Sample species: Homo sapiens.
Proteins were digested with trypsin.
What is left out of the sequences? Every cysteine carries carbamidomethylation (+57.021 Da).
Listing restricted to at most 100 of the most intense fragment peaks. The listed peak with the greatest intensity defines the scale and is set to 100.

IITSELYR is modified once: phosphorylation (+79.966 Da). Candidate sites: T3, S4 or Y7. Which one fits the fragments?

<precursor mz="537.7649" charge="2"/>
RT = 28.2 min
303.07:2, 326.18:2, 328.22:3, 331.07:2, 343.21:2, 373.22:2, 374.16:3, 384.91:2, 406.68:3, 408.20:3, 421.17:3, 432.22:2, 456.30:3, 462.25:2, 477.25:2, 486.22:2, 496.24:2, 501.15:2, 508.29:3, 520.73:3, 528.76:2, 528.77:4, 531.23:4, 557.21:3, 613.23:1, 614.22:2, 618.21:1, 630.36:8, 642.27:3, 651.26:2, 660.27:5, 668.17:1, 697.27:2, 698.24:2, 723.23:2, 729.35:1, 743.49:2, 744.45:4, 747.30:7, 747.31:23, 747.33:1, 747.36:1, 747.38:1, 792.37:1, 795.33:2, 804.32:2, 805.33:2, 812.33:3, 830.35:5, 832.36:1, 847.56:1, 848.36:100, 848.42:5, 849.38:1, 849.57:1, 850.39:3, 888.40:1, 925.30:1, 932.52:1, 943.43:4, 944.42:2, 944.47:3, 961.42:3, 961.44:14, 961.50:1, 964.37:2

y(3) at 531.23 and y(4) at 660.27 will fit Y7 but will not fit S4. y(3) at 531.23, y(4) at 660.27 and y(5) at 747.31: consistent with Y7, not with T3. Position of the modification: Y7. Written out: IITSELY[Phospho]R.

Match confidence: almost certain
Ions assigned: b(3) at 328.22; y(5)^2+ at 374.16; parent-18^2+ at 528.76; y(3) at 531.23; y(4)-18 at 642.27; y(4) at 660.27; y(5) at 747.31; y(6)-18 at 830.35; y(6) at 848.36; y(7)-18 at 943.43; y(7)-17 at 944.42; y(7) at 961.44